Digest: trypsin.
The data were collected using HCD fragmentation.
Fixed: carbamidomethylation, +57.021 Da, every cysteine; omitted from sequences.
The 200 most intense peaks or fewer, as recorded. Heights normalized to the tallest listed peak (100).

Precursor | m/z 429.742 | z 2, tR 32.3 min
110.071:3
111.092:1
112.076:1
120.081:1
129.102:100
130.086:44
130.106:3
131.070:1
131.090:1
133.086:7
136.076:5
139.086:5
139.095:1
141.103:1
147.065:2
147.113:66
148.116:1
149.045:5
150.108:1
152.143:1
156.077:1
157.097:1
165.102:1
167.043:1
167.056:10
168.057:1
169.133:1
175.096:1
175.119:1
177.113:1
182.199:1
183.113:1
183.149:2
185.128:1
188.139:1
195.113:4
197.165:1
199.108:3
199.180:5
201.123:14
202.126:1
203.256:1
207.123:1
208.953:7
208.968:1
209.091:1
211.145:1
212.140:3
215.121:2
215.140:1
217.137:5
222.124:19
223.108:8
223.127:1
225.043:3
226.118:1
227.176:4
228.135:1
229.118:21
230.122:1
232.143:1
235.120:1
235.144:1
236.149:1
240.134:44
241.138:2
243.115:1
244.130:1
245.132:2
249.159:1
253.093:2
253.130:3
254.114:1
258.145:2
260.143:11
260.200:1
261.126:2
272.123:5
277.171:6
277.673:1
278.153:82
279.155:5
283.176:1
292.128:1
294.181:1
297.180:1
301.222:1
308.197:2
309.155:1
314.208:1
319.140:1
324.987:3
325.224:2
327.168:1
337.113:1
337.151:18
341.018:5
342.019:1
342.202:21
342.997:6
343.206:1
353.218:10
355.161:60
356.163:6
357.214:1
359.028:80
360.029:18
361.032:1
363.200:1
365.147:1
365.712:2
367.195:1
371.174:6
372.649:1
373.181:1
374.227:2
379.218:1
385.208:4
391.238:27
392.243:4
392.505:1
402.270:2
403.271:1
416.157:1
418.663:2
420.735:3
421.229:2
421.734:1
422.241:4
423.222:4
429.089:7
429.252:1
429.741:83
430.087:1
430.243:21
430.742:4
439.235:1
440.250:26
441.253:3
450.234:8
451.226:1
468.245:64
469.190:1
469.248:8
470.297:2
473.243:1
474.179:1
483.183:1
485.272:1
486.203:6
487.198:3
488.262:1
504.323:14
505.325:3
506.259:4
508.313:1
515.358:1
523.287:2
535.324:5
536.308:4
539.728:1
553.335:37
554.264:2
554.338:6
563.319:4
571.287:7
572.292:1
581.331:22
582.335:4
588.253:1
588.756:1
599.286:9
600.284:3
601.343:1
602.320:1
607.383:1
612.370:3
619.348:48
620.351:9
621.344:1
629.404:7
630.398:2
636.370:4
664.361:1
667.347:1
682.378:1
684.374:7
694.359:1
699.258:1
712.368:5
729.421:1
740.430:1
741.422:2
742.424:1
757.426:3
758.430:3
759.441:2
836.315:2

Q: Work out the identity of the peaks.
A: 129.10 y1-H2O, 130.09 y1-NH3, 130.11 y1-H2O+i, 131.09 y1-NH3+i, 147.11 y1, 148.12 y1+i, 199.18 internal LI-CO, 201.12 internal DL-CO, 202.13 internal DL-CO+i, 212.14 a2, 217.14 internal IM-CO, 222.12 b2-H2O, 223.11 b2-NH3, 223.13 b2-H2O+i, 227.18 internal LI, 229.12 internal DL, 230.12 internal DL+i, 240.13 b2, 241.14 b2+i, 244.13 internal KD, 245.13 internal IM, 260.14 y2-H2O, 261.13 y2-NH3, 278.15 y2, 279.16 y2+i, 327.17 a3, 337.15 b3-H2O, 342.20 internal DLI, 343.21 internal DLI+i, 355.16 b3, 356.16 b3+i, 357.21 internal KDL, 365.71 y6-NH3^2, 374.23 y6^2, 391.24 y3, 392.24 y3+i, 420.74 parent-H2O^2, 421.23 parent-NH3^2, 421.73 parent-NH3^2+i, 429.74 parent^2, 430.24 parent^2+i, 430.74 parent^2+2i, 440.25 a4, 441.25 a4+i, 450.23 b4-H2O, 468.25 b4, 469.25 b4+i, 470.30 internal KDLI, 473.24 internal DLIM, 504.32 y4, 505.33 y4+i, 553.34 a5, 554.34 a5+i, 563.32 b5-H2O, 581.33 b5, 582.34 b5+i, 601.34 y5-H2O, 602.32 y5-NH3, 619.35 y5, 620.35 y5+i, 684.37 a6, 694.36 b6-H2O, 712.37 b6

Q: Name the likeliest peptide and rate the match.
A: {"[-17.0265]-QKDLIMK": "very strong, 99%"}